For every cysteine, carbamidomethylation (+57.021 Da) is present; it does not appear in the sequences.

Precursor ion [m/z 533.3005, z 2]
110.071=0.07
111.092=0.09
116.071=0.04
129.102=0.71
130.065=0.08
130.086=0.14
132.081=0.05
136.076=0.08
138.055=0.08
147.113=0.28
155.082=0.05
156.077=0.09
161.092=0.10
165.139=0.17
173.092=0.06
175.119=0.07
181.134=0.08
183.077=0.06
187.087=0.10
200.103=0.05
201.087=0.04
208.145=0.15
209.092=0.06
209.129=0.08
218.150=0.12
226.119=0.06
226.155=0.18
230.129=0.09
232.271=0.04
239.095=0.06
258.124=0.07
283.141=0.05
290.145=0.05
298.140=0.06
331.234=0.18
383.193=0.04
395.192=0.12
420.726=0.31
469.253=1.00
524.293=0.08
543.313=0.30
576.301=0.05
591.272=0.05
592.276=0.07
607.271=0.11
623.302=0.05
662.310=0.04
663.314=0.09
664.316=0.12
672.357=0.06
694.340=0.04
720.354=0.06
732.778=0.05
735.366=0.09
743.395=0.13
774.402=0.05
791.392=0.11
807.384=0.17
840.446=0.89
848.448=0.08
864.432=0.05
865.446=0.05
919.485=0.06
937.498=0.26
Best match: KPPAEPDLAK
Estimated confidence: confident, 99%
Alternatives: none in contention
Mods: none
Monoisotopic mass: 1064.5866 Da
Mass error: -0.2 ppm
Share of listed intensity explained: 67%
Backbone bonds with an ion: 8 of 9
Protein's organism: Mycobacterium tuberculosis
Precursor neutral mass: 1064.586 Da
Ion assignments:
y1-H2O 129.10
y1-NH3 130.09
y1 147.11
int AE-CO 173.09
int AE-H2O 183.08
int AE 201.09
b2-H2O 208.15
b2-NH3 209.13
y2 218.15
b2 226.16
int PAE 298.14
y3 331.23
int PPAE 395.19
y8 2+ 420.73
y9 2+ 469.25
parent-H2O 2+ 524.29
y5 543.31
int PPAEPD 607.27
int PAEPDL 623.30
y6 672.36
b7 735.37
y7 743.40
y8 840.45
b8 848.45
b9 919.49
y9 937.50

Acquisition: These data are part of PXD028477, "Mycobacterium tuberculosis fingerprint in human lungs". The study's record names Homo sapiens and Mycobacterium tuberculosis H37Rv. Conditions of this sample: material: exhaled breath condensate; extract: total protein, trypsin digest. Proteins were subjected to digestion with trypsin. For these measurements the instrument was Q Exactive HF-X.